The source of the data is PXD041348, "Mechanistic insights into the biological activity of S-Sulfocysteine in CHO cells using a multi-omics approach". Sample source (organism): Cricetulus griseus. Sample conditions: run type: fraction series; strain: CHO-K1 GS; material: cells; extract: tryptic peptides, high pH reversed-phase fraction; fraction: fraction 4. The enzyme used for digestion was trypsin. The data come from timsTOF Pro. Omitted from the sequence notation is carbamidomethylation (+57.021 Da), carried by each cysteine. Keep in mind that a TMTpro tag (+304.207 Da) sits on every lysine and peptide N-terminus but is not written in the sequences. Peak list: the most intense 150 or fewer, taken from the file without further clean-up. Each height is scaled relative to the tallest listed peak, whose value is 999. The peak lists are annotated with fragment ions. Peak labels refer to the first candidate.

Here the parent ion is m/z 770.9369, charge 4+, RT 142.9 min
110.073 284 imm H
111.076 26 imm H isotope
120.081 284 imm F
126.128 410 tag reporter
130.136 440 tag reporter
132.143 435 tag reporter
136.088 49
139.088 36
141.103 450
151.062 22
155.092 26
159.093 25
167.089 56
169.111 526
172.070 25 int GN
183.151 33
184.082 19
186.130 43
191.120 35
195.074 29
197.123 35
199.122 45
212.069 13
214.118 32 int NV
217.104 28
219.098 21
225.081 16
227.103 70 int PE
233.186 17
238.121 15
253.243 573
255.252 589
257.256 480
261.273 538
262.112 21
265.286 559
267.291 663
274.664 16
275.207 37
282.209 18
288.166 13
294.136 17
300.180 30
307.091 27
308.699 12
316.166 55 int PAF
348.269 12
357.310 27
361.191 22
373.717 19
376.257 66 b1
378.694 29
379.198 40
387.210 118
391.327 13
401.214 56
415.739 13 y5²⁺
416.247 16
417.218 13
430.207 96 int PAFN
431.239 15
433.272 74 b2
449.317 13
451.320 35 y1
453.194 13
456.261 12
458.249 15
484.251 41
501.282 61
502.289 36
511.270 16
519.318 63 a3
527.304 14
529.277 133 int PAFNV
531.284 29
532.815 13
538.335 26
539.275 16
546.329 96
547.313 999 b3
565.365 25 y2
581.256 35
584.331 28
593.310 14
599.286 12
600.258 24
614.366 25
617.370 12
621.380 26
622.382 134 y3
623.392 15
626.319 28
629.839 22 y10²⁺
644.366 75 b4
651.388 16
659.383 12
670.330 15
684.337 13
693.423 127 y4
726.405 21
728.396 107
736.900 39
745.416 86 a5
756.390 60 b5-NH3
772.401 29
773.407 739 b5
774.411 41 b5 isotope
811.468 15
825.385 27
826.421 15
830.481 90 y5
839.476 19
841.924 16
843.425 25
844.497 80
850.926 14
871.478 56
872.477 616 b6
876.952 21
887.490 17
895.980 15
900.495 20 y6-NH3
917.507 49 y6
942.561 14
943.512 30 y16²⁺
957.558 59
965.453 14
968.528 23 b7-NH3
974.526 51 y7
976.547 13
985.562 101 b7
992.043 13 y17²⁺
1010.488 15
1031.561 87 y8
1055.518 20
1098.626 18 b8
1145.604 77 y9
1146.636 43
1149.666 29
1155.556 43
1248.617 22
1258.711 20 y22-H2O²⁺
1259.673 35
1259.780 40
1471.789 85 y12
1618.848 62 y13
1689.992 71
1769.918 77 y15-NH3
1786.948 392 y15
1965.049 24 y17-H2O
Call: AGNPEVILPVPAFNVINGGSHAGNK, probability 99%
Bond coverage: 22 of 24
Specificity: one end was not made by the enzyme